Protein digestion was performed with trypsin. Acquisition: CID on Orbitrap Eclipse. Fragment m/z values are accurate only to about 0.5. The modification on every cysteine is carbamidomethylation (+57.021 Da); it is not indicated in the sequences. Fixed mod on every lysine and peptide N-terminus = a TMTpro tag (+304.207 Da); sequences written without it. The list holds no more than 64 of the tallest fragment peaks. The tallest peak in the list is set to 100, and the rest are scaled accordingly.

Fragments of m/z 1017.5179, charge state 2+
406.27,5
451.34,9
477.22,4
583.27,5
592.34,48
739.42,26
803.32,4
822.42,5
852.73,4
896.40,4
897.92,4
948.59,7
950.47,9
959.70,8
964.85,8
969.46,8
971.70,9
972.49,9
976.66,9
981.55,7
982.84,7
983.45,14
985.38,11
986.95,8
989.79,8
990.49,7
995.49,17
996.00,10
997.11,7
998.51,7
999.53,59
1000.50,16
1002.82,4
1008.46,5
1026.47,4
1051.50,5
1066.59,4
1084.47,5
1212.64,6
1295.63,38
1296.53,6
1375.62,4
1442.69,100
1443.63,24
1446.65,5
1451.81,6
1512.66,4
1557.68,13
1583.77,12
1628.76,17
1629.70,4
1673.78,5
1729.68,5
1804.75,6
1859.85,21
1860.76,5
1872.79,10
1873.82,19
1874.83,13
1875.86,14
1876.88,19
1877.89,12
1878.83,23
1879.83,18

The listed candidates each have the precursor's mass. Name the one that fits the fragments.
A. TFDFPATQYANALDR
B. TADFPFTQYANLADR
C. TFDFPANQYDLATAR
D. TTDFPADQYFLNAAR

The peptide is TADFPFTQYANLADR (B). Per candidate, the matched b and y ions number 11 for A, 18 for B, 5 for C and 4 for D.

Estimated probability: 99%
Peaks accounted for:
| m/z | ion |
|---|---|
| 406.27 | b1 |
| 477.22 | b2 |
| 592.34 | b3 |
| 739.42 | b4 |
| 822.42 | y7 |
| 950.47 | y8 |
| 983.45 | b6 |
| 1008.46 | parent-H2O++ |
| 1051.50 | y9 |
| 1066.59 | b7-H2O |
| 1084.47 | b7 |
| 1212.64 | b8 |
| 1295.63 | y11 |
| 1296.53 | y11 M+1 |
| 1375.62 | b9 |
| 1442.69 | y12 |
| 1443.63 | y12 M+1 |
| 1446.65 | b10 |
| 1557.68 | y13 |
| 1628.76 | y14 |
| 1629.70 | y14 M+1 |
| 1673.78 | b12 |
| 1859.85 | b14 |
| 1860.76 | b14 M+1 |